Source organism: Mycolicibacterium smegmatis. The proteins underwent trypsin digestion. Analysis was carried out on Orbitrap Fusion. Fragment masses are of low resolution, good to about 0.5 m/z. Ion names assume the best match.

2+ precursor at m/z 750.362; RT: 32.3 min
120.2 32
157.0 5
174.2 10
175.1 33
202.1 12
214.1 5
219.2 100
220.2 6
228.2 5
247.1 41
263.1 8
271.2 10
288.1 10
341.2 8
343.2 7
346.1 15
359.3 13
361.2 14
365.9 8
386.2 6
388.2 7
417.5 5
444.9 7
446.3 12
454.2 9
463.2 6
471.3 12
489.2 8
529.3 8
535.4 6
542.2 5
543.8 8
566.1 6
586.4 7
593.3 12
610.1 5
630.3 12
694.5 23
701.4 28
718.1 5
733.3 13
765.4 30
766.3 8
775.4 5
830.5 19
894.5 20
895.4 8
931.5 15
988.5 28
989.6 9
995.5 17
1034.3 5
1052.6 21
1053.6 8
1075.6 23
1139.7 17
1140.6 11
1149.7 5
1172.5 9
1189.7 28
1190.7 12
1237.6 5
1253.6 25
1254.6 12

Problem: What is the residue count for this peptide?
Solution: It has 14 residues.

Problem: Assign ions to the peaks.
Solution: 175.1 [y1]; 288.1 [y2]; 359.3 [y3]; 446.3 [y4]; 593.3 [y5]; 694.5 [y6]; 765.4 [y7]; 894.5 [y8]; 995.5 [y9]; 1052.6 [y10]; 1139.7 [y11]; 1253.6 [y12]; 247.1 [b2]; 361.2 [b3]; 271.2 [y2-NH3]; 341.2 [y3-H2O]; 489.2 [y9-H2O 2+]; 343.2 [b3-H2O]; 219.2 [a2]; 766.3 [y7 13C]; 895.4 [y8 13C]; 1053.6 [y10 13C]; 1140.6 [y11 13C]; 1254.6 [y12 13C]

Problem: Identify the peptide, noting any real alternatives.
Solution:
1) FVNSGTEATM[Oxidation]SAIR, 99%

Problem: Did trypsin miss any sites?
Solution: No, none.